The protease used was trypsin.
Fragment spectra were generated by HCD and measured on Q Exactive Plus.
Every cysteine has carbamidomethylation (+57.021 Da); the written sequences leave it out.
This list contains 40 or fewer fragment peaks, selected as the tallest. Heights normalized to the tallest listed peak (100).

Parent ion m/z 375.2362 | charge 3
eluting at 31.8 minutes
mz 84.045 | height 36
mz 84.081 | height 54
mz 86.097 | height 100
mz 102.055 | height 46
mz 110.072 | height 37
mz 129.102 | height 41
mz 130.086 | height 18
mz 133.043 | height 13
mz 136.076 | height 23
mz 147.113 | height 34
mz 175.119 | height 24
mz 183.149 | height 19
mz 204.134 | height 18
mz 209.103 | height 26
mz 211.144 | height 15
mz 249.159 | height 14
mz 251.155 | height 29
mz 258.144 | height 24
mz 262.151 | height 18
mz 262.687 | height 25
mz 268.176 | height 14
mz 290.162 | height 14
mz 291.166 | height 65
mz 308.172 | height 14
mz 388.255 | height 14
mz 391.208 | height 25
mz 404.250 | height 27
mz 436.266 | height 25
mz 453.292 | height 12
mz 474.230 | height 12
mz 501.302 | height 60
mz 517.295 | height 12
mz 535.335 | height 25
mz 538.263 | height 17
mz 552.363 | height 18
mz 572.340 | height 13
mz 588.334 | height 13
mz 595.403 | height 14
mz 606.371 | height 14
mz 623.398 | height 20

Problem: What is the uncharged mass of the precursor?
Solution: 1122.687 Da, obtained as 3 × (m/z − 1.00728).

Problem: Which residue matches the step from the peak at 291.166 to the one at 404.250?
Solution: Between the peaks lies a gap of 113.084, matching leucine or isoleucine (L/I), for which the residue mass is 113.084.

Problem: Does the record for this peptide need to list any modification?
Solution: None.

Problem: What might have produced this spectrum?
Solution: KRPAVAPLSGK
Est. probability: 99%

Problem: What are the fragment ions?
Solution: 147.113: y1; 204.134: y2; 291.166: y3; 404.250: y4; 501.302: y5; 251.155: y5(2+); 572.340: y6; 453.292: b4; 552.363: b5; 623.398: b6; 129.102: y1-H2O; 130.086: y1-NH3; 268.176: b2-NH3; 436.266: b4-NH3; 535.335: b5-NH3; 606.371: b6-NH3; 595.403: a6; 183.149: int(PL-CO); 211.144: int(PL); 258.144: int(LSG); 84.081: K-NH3 immonium; 86.097: L/I immonium

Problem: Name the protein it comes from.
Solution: [F-actin]-monooxygenase MICAL3 (Mical3, Q8CJ19), residues 829 to 839.

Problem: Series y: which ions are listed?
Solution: y1, y2, y3, y4, y5 and y6.